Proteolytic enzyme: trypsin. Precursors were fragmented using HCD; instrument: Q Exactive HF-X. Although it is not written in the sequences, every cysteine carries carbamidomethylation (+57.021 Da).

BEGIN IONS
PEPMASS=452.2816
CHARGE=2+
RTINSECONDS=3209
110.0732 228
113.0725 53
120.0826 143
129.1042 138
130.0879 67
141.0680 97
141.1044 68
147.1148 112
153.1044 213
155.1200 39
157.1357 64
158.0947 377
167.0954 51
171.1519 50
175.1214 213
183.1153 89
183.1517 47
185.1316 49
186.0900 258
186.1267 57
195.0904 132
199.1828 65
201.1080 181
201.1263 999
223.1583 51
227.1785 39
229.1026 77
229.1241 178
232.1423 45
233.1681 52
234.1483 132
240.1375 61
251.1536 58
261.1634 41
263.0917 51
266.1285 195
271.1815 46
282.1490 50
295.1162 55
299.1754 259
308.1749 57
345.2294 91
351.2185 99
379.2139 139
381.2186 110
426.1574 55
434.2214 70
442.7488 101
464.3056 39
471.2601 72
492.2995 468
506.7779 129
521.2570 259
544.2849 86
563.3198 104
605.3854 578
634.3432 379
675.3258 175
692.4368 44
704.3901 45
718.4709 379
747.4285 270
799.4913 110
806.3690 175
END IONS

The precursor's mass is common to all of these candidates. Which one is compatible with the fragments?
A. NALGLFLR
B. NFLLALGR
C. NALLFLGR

C, which is NALLFLGR.

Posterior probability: 0.99
Fragment assignments: y5 605.39, y4 492.30, y6 718.47, a2 158.09, b3 299.18, b2 186.09, y1 175.12, imm F 120.08, y3 345.23, b3-NH3 282.15, a3 271.18, y2 232.14